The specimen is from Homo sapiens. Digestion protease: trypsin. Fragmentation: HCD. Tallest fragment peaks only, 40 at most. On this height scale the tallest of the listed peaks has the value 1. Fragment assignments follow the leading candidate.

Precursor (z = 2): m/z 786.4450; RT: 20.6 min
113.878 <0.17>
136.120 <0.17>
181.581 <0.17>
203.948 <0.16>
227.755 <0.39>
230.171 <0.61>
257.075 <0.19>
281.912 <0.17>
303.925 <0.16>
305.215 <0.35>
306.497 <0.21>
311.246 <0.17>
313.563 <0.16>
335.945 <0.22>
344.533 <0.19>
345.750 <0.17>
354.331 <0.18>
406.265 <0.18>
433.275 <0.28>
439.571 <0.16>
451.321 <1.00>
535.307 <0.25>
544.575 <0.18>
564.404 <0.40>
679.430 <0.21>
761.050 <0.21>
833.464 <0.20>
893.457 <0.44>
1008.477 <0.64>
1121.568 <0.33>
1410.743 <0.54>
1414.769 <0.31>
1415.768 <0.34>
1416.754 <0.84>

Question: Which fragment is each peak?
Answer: y1 +K(+304.21) 451.32 | y2 +L 564.40 | y3 +D 679.43 | b1 +(+304.21)-T 406.27 | b2 +E 535.31 | b5 +QTE 893.46 | b6 +D 1008.48 | b7 +L 1121.57 | tag ion 305.22

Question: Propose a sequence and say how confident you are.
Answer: (+304.21)-TEQTEDLK(+304.21)
Est. probability: 98%

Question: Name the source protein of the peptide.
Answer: Serine/threonine-protein phosphatase CPPED1 (CPPED1, Q9BRF8), residues 102 to 109.

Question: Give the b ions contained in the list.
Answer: b1, b2, b5, b6 and b7.